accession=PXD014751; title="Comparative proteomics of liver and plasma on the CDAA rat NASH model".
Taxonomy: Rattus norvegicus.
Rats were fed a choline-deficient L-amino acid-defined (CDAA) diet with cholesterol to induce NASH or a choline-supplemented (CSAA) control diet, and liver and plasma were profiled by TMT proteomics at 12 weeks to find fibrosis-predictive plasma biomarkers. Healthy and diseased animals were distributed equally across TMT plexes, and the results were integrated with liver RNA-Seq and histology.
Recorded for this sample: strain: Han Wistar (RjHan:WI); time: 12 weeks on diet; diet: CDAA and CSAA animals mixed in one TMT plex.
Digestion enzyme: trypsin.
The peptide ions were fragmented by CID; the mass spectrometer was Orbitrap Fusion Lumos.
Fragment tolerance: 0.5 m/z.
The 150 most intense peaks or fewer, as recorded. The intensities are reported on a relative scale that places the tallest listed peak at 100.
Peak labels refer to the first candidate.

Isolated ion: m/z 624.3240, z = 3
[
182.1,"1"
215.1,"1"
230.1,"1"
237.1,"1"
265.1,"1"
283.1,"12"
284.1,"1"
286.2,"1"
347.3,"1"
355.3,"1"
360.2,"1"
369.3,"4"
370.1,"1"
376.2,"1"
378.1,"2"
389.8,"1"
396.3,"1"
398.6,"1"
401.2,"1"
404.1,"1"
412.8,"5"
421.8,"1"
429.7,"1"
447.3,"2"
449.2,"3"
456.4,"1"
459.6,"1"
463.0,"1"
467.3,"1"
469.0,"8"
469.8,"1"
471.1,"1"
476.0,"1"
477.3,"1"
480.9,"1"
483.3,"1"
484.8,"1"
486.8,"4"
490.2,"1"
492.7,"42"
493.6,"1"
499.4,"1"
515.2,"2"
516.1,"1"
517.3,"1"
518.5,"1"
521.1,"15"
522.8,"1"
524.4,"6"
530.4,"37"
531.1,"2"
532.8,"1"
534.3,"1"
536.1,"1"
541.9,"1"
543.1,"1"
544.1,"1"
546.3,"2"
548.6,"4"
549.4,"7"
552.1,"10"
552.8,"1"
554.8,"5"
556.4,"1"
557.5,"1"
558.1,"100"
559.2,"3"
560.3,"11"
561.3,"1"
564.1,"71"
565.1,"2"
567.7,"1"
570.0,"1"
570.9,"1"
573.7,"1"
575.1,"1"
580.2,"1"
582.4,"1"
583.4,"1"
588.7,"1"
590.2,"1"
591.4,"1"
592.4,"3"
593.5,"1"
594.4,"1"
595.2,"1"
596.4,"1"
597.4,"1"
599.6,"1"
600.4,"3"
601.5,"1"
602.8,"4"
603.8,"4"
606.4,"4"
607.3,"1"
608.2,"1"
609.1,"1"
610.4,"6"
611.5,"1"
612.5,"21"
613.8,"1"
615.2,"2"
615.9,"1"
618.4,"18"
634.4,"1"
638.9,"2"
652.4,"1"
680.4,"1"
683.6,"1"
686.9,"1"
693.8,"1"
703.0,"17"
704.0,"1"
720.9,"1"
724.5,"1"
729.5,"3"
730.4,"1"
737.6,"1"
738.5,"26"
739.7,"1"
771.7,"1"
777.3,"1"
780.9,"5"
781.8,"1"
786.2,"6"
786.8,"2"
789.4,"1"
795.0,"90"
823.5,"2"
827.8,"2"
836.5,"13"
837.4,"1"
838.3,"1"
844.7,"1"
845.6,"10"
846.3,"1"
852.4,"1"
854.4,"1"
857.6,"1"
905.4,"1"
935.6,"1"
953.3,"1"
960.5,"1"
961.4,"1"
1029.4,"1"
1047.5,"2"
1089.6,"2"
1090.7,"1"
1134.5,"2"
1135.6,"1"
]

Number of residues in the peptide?
16 residues long.

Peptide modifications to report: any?
Yes, namely a TMT 6/10/11-plex tag on the N-terminus.

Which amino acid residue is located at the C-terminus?
Y = tyrosine.

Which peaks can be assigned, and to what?
y2 +TY: 283.1
y11: 1134.5
b4: 600.4
b5²⁺ +H: 369.3
b6²⁺ +S: 412.8
b10²⁺: 610.4
b11²⁺ +G: 638.9
b12²⁺ +Q: 703.0
b12³⁺: 469.0
b13²⁺ +A: 738.5
b13³⁺: 492.7
b14²⁺ +L: 795.0
b14³⁺: 530.4
b15²⁺ +T: 845.6
b15³⁺: 564.1
y3-H2O: 378.1
y4-H2O: 449.2
b13-H2O²⁺: 729.5
b15-H2O²⁺: 836.5
precursor-H2O³⁺: 618.4
b4 isotope: 601.5
y11 isotope: 1135.6

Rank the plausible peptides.
  [TMT6plex]-AVVTHSSGNHGQALTY	very strong, 99%

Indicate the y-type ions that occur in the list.
y2 and y11.

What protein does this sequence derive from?
Serine racemase (Srr, Q76EQ0), residues 78 to 93.

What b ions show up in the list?
b4, b5, b6, b10, b11, b12, b13, b14 and b15.